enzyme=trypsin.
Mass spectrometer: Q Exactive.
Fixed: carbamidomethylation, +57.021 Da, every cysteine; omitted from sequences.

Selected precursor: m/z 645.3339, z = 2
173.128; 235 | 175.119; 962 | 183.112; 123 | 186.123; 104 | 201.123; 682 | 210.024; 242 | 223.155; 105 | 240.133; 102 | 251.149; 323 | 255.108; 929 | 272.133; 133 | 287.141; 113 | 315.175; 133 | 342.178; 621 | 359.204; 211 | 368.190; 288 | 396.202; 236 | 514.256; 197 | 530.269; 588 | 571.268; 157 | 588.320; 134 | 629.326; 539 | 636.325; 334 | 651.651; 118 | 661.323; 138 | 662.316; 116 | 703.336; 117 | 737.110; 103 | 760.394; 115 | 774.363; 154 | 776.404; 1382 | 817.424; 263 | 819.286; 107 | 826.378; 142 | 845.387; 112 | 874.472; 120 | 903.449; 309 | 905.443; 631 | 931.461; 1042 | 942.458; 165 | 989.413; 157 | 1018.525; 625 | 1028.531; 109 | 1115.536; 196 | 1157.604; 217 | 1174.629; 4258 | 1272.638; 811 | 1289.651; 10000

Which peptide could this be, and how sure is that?
- DRLEFVGNPSR	confident, 99%

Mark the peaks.
175.119 is y1 | 255.108 is b2-NH3 | 272.133 is b2 | 315.175 is y6++ | 342.178 is y3-NH3 | 359.204 is y3 | 368.190 is b3-NH3 | 514.256 is b4 | 530.269 is y5 | 629.326 is y6 | 636.325 is prec-H2O++ | 661.323 is b5 | 760.394 is b6 | 776.404 is y7 | 817.424 is b7 | 905.443 is y8 | 931.461 is b8 | 1018.525 is y9 | 1028.531 is b9 | 1115.536 is b10 | 1157.604 is y10-NH3 | 1174.629 is y10 | 1289.651 is prec

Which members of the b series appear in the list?
b2, b4, b5, b6, b7, b8, b9 and b10.